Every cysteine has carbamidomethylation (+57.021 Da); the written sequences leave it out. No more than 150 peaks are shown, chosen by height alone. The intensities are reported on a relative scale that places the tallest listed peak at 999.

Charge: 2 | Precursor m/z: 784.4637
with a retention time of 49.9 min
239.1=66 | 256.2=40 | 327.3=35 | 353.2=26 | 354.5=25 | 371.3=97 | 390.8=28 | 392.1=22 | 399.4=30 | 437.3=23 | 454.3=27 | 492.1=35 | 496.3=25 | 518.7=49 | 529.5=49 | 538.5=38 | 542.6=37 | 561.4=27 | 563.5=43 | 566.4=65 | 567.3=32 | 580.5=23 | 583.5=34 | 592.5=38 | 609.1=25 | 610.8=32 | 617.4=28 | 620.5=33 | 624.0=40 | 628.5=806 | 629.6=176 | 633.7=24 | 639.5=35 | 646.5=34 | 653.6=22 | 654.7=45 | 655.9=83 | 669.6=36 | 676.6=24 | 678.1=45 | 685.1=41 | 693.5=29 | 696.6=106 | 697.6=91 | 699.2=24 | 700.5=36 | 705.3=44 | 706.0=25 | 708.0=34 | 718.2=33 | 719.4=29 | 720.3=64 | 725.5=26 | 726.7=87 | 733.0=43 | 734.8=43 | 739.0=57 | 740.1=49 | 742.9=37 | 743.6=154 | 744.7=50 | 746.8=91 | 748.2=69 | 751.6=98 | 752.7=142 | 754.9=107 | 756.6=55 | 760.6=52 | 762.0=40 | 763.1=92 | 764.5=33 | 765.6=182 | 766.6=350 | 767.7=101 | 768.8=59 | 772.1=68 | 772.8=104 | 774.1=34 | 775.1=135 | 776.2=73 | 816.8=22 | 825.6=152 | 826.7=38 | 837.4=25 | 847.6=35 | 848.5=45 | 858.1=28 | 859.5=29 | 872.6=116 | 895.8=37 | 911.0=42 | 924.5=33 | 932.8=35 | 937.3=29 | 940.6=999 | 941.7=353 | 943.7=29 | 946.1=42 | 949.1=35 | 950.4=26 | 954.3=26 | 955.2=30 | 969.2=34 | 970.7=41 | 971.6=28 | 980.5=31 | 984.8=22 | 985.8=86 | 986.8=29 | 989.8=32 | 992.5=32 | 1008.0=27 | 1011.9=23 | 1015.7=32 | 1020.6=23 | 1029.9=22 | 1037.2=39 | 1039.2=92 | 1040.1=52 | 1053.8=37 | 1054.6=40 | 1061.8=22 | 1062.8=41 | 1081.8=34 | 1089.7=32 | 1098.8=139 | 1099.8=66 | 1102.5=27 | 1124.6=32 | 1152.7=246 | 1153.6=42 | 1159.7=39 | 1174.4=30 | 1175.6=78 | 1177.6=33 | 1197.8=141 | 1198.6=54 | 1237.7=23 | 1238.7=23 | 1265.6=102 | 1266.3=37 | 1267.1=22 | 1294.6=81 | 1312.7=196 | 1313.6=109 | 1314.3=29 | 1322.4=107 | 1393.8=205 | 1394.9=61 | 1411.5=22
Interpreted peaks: 529.5 [y4], 628.5 [y5 +V], 743.6 [y6 +D], 872.6 [y7 +E], 985.8 [y8 +L], 1098.8 [y9 +L], 1197.8 [y10 +V], 1312.7 [y11 +D], 371.3 [b3 +VRD], 583.5 [b5 +VL], 696.6 [b6 +L], 825.6 [b7 +E], 940.6 [b8 +D], 1152.7 [b10 +VL], 1393.8 [b12 +LQ], 725.5 [y6-H2O], 566.4 [b5-NH3], 567.3 [b5-NH3 iso1], 629.6 [y5 iso1], 744.7 [y6 iso1], 826.7 [b7 iso1], 941.7 [b8 iso1], 986.8 [y8 iso1], 1099.8 [y9 iso1], 1153.6 [b10 iso1], 1313.6 [y11 iso1], 1394.9 [b12 iso1]
Likeliest peptide: VRDVLLEDVLLQR
Confidence: 99%
Modifications: none; Share of listed intensity explained: 44%; Bond coverage: 10 of 12; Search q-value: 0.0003; From protein: Retrotransposon hot spot (RHS) protein, putative (Tb09.v4.0013, Q4FKV5); Species: Trypanosoma brucei

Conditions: The sample under study is from Trypanosoma brucei. Recorded for this sample: material: bloodstream-form cells, affinity-purified protein complexes; extract: tandem affinity purification eluate. Digested with trypsin. Spectra from LTQ Orbitrap, fragmentation method CID. Fragment m/z values are accurate only to about 0.5.